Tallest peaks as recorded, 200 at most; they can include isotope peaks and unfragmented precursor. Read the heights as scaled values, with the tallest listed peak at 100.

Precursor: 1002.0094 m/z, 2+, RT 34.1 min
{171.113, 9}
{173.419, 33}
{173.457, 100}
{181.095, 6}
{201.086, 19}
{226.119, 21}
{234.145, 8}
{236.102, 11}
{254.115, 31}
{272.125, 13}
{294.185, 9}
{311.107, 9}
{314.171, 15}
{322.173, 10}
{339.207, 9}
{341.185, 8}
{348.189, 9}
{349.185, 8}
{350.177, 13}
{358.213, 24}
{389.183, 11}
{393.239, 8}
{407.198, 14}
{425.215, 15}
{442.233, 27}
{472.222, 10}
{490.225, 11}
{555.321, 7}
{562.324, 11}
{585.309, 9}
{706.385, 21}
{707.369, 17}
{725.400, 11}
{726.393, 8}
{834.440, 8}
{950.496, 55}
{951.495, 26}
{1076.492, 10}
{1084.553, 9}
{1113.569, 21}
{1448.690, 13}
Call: [Acetyl]-QTIGLSTFYPQYTINSK (prob. 0.90)
Modified residues: acetylation on the N-terminus | Elemental formula: C92H139N21O29 | Monoisotopic mass: 2002.0048 Da | Intensity explained: 38% | Bond coverage: 9 of 16 | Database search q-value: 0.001 | From protein: Outer membrane protein transport protein, Ompp1/FadL/TodX family (HMPREF0397_0080, D5RA45) | Stretches of unproven order: Q1-T2, I3-G4, S6-F8, P10-Q11, T13-I14, S16-K17
Annotation: y8 = 950.496; b2-H2O = 254.115; b4 = 442.233; y8 M+1 = 951.495; y9 = 1113.569; y6-H2O = 707.369; b2 = 272.125; y12 = 1448.690; y6 = 725.400; y5 = 562.324; internal-YPQ = 389.183; y3 = 348.189; y2 = 234.145; b5 = 555.321

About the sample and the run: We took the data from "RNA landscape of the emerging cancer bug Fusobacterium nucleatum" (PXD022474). The sample derives from Fusobacterium nucleatum subsp. nucleatum ATCC 23726. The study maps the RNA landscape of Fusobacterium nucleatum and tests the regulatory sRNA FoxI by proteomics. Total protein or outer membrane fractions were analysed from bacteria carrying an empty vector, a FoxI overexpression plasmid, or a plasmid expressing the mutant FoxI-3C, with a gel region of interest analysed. Proteins alkylated, acetone precipitated and trypsin digested; peptides desalted and analysed by nano LC-MS/MS on an Orbitrap Fusion with PicoView ion source. Experimental condition: strain: ATCC 23726. The sample was digested using trypsin. Spectra were recorded on Orbitrap Fusion using HCD fragmentation.